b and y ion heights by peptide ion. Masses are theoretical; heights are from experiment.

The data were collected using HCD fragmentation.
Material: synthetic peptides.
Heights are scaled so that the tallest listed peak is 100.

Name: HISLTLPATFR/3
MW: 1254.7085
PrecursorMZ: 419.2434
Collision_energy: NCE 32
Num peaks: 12
175.1190 32 y1
251.1503 44 b2
296.1661 37 y5++
322.1874 5 y2
338.1823 11 b3
423.2350 26 y3
451.2664 9 b4
494.2722 54 y4
552.3140 19 b5
591.3250 100 y5
665.3981 3 b6
704.4090 1 y6

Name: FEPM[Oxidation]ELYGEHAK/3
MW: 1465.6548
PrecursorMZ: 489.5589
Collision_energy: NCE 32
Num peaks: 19
147.1128 14 y1
178.1080 3 y3++
218.1499 23 y2
271.1401 5 y5++
277.1183 51 b2
352.6718 11 y6++
355.2088 40 y3
409.2138 9 y7++
484.2514 8 y4
521.2064 7 b4
541.2729 88 y5
547.2527 12 y9++
595.7792 99 y10++
650.2490 18 b5
704.3362 100 y6
763.3331 6 b6
817.4203 37 y7
946.4629 40 y8
1093.4983 14 y9

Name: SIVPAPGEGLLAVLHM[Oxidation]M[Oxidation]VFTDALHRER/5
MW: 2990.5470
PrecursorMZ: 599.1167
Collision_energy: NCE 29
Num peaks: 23
175.1190 14 y1
201.1234 100 b2
300.1918 36 b3
391.2250 22 y6++
468.2816 6 b5
499.2623 6 y8++
558.9328 14 y13+++
572.7965 4 y9++
596.6275 23 y14+++
622.3307 21 y10++
629.6503 25 y15+++
653.3293 88 y16+++
691.0240 54 y17+++
695.8484 7 y11++
728.7188 7 y18+++
747.7259 25 y19+++
808.4199 18 b9
837.8956 11 y13++
842.0981 33 y22+++
844.7712 6 b24+++
894.4376 8 y14++
921.5040 10 b10
943.9718 7 y15++

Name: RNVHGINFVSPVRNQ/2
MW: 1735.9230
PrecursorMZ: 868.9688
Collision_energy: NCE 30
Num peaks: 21
147.0764 16 y1
261.1194 9 y2
271.1513 12 b2
370.2197 12 b3
507.2786 26 b4
562.8016 13 b10++
613.3416 17 y5
677.3842 13 b6
684.3625 27 y12++
700.3737 25 y6
738.9128 78 b13++
790.9182 18 y14++
791.4271 22 b7
795.9342 100 b14++
799.4421 11 y7
938.4955 13 b8
1037.5640 43 b9
1124.5959 33 b10
1230.6589 36 y11
1320.7172 14 b12
1367.7179 19 y12

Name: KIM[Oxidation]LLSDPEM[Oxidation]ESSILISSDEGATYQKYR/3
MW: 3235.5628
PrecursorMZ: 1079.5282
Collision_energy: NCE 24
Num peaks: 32
175.1190 23 y1
466.2773 12 y3
493.7563 15 y8++
502.3058 14 b4
558.2776 37 y9++
615.3898 57 b5
660.3147 20 b11++
702.8231 25 y12++
703.8307 18 b12++
757.3992 15 y5
815.9072 24 y14++
817.4488 97 b7
860.4308 43 b15++
916.9728 35 b16++
929.4839 12 y7
986.5054 17 y8
1061.5183 23 b19++
1097.5203 10 y19++
1115.5480 13 y9
1210.5680 100 y21++
1230.5750 18 y10
1268.0814 21 y22++
1311.5974 67 y23++
1317.6069 50 y11
1322.1244 11 b24++
1368.1394 20 y24++
1404.6390 57 y12
1424.6815 14 y25++
1498.1992 13 y26++
1517.7230 27 y13
1606.7703 12 b14
1630.8071 23 y14

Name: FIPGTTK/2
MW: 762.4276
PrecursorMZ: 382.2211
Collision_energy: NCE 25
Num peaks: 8
147.1128 1 y1
248.1605 2 y2
252.1448 30 y5++
261.1598 12 b2
349.2082 2 y3
406.2296 4 y4
503.2824 100 y5
616.3665 1 y6